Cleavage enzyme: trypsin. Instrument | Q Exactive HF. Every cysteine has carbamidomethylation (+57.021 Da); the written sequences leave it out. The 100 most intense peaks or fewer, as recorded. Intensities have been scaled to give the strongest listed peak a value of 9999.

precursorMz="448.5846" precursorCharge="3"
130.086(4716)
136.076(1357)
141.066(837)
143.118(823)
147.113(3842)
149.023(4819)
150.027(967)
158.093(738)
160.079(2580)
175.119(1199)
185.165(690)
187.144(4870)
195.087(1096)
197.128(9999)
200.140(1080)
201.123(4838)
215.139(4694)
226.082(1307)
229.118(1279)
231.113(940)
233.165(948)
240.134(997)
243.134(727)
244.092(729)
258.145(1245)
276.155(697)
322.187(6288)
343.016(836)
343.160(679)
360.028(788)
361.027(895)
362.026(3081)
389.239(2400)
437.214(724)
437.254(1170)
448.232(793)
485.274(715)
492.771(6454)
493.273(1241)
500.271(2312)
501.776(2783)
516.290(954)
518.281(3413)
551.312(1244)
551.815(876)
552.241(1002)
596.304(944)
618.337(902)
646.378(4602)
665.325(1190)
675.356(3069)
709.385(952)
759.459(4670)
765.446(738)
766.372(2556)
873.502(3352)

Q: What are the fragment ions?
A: y1-NH3 (130.086), y1 (147.113), int. VE-CO (201.123), a2 (215.139), int. EN-H2O (226.082), int. VE (229.118), b2 (243.134), int. EN (244.092), y2-H2O (258.145), y2 (276.155), int. VEN (343.160), y3 (389.239), y7++ (437.254), int. ENLK (485.274), y8-H2O++ (492.771), y8-H2O++ M+1 (493.273), y4-H2O (500.271), y8++ (501.776), y4 (518.281), y9++ (551.312), y9++ M+1 (551.815), y5 (646.378), y6 (759.459), y7 (873.502)

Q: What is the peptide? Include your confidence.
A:
- ELVENLKELEK 99%

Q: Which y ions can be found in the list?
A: y1, y2, y3, y4, y5, y6, y7, y8 and y9.

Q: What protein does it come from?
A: glutathione transferase (KK1_041033, A0A151R5B1), residues 127 to 137.

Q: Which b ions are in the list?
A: b2.